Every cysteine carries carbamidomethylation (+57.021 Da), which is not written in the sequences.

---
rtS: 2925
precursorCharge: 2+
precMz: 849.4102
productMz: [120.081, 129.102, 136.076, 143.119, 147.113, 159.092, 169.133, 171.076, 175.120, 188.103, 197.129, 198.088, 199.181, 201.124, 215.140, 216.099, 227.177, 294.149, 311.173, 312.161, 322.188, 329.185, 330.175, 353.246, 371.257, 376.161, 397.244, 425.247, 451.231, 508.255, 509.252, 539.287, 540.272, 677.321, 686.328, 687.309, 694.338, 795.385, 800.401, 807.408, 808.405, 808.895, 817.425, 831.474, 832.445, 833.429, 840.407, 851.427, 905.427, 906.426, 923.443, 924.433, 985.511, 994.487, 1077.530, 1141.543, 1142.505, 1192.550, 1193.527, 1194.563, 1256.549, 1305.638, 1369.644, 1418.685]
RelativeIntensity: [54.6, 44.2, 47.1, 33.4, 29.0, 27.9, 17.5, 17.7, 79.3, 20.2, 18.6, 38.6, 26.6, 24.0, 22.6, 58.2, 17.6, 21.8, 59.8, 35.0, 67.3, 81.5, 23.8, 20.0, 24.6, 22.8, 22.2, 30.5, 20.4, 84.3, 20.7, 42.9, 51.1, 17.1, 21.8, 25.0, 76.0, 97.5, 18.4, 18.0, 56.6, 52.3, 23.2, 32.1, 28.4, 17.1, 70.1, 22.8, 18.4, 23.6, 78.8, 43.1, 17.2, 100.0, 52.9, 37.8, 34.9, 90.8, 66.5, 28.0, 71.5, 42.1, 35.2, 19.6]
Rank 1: QSLLDM[Oxidation]AQTWGEFR
How sure: confident
Molecular formula: C74H112N20O24S
Theoretical neutral mass: 1696.7879 Da
Explained intensity: 62%
Backbone bonds with an ion: 11 of 13
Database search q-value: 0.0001
Source protein: Branched-chain-amino-acid aminotransferase, mitochondrial (BCAT2, O15382)
Observed mass: 1696.806 Da
Residues the ladder does not order: Q1-S2, D5-M6
Annotated peaks: {"175.120": "y(1)+", "322.188": "y(2)+", "451.231": "y(3)+", "508.255": "y(4)+", "694.338": "y(5)+", "795.385": "y(6)+", "923.443": "y(7)+", "994.487": "y(8)+", "1256.549": "y(10)+", "1369.644": "y(11)+", "216.099": "b(2)+", "329.185": "b(3)+", "905.427": "y(7)-H2O+", "906.426": "y(7)-NH3+", "1192.550": "y(10)-CH4SO+", "1305.638": "y(11)-CH4SO+", "198.088": "b(2)-H2O+", "311.173": "b(3)-H2O+", "312.161": "b(3)-NH3+", "425.247": "b(4)-NH3+", "539.287": "b(5)-H2O+", "540.272": "b(5)-NH3+", "686.328": "b(6)-H2O+", "687.309": "b(6)-NH3+", "188.103": "a(2)+", "840.407": "precursor-H2O++", "199.181": "internal LL-CO", "201.124": "internal SL", "227.177": "internal LL", "120.081": "immonium F", "159.092": "immonium W"}

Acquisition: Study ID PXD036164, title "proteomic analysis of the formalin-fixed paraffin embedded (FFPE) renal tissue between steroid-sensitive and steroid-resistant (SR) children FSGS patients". The sample was sourced from Homo sapiens. The sample: material: kidney biopsy, formalin-fixed paraffin-embedded; clinical group: focal segmental glomerulosclerosis (children). The enzyme used for digestion was trypsin. Instrument: Q Exactive HF, HCD.